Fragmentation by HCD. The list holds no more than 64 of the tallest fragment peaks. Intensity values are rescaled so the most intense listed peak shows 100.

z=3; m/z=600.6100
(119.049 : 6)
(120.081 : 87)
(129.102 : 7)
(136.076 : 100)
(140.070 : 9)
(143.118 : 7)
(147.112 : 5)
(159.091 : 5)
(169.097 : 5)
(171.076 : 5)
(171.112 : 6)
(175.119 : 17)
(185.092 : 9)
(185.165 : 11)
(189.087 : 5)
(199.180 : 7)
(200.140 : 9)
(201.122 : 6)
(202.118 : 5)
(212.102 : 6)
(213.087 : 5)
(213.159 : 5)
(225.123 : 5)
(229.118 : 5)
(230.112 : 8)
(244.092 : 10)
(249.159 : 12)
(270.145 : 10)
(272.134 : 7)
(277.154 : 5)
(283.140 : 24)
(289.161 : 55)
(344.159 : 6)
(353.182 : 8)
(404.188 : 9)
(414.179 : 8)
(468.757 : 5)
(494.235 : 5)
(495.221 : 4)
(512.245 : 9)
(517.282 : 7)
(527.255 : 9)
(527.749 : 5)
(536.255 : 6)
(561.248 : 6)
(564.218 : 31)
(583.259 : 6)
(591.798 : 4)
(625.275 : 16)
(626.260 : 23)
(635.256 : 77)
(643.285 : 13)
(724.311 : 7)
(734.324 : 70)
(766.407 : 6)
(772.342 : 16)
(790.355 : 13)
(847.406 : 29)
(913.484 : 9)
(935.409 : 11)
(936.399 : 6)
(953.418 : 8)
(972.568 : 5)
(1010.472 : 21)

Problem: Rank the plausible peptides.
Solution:
#1 QTPANMFYIVAC[+57.0215]DNR [99%]

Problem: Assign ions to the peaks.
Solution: 120.081 F immonium, 136.076 Y immonium, 143.118 internal VA-28, 169.097 internal PA, 171.112 internal VA, 175.119 y1, 185.165 internal IV-28, 202.118 a2, 212.102 b2-18, 213.087 b2-17, 213.159 internal IV, 230.112 b2, 249.159 internal YI-28, 270.145 internal TPA, 272.134 y2-17, 277.154 internal YI, 283.140 internal PAN, 289.161 y2, 404.188 y3, 414.179 internal PANM, 494.235 b5-18, 495.221 b5-17, 512.245 b5, 561.248 internal PANMF, 564.218 y4, 625.275 b6-18, 626.260 b6-17, 635.256 y5, 643.285 b6, 724.311 internal PANMFY, 734.324 y6, 772.342 b7-18, 790.355 b7, 847.406 y7, 935.409 b8-18, 936.399 b8-17, 953.418 b8, 1010.472 y8

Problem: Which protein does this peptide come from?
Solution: Non-secretory ribonuclease (RNASE2, P10153), residues 127 to 141.

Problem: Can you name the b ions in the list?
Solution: b2, b5, b6, b7 and b8.

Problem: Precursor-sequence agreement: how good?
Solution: Theoretical m/z = 600.6116, thus error = -2.7 ppm.

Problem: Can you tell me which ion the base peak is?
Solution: That peak, m/z 136.076, is Y immonium: the immonium ion of tyrosine.